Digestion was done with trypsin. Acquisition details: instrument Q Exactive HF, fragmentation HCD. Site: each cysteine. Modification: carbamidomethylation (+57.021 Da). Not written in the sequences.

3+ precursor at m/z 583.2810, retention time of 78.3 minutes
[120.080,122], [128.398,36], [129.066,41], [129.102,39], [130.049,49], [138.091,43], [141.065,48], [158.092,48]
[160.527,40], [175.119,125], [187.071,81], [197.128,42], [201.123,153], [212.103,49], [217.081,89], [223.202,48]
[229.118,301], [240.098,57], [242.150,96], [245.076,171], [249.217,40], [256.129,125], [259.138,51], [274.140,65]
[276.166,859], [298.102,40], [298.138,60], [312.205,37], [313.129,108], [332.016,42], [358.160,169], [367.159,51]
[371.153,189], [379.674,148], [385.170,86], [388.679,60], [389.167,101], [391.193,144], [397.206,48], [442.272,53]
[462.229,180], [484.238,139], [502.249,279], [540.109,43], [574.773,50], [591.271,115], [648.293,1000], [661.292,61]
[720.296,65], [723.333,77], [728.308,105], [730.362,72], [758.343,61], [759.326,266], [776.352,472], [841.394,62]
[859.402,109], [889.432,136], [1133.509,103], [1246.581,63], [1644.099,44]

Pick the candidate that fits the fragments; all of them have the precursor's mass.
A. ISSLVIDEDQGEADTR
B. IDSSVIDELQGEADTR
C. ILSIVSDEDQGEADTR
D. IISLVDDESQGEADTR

Option: B; peptide: IDSSVIDELQGEADTR.

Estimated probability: 99%
Peak annotations: 175.119 -> y1, 276.166 -> y2, 391.193 -> y3, 462.229 -> y4, 591.271 -> y5, 648.293 -> y6, 776.352 -> y7, 388.679 -> y7++, 889.432 -> y8, 1133.509 -> y10, 1246.581 -> y11, 229.118 -> b2, 502.249 -> b5, 730.362 -> b7, 859.402 -> b8, 158.092 -> y1-NH3, 259.138 -> y2-NH3, 758.343 -> y7-H2O, 759.326 -> y7-NH3, 379.674 -> y7-H2O++, 298.138 -> b3-H2O, 385.170 -> b4-H2O, 484.238 -> b5-H2O, 841.394 -> b8-H2O, 201.123 -> a2, 187.071 -> int(GE), 217.081 -> int(DT), 242.150 -> int(LQ), 245.076 -> int(DE), 256.129 -> int(SSV-H2O), 274.140 -> int(SSV), 358.160 -> int(IDE), 389.167 -> int(DSSV)